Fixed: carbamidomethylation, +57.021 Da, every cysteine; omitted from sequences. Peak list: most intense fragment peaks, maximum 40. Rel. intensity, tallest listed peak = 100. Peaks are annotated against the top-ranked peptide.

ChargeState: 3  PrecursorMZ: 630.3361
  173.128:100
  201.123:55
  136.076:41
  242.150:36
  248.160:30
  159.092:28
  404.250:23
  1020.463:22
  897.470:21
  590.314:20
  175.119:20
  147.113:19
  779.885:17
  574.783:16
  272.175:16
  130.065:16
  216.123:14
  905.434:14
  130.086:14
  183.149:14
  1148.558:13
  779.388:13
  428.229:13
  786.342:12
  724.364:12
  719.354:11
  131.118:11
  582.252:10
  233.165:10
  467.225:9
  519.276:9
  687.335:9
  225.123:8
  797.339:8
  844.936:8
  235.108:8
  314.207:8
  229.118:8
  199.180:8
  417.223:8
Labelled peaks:
  173.128 a2
  201.123 b2
  242.150 internal-IQ
  248.160 y2
  159.092 imm(W)
  404.250 y4
  1020.463 y9
  590.314 y6
  147.113 y1
  779.885 y13-NH3++
  574.783 y10++
  905.434 y8
  130.086 y1-NH3
  1148.558 y10
  779.388 y13-H2O++
  428.229 internal-IQW
  724.364 y12++
  719.354 y7
  519.276 y5
  844.936 y14++
  314.207 b3
Candidate sequences: {"SLIQWIKDWEADGVTK": "very likely, 90%"}
Modifications: none
Molecular formula: C87H133N21O26
Calculated monoisotopic mass: 1887.9731 Da
Neutral mass: 1887.986 Da
Order not fixed by the main ion series: S1-L2, W5-I6, G13-V14

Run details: Peptides were produced with trypsin as the protease. The measurements used Q Exactive as the mass spectrometer and HCD for fragmentation.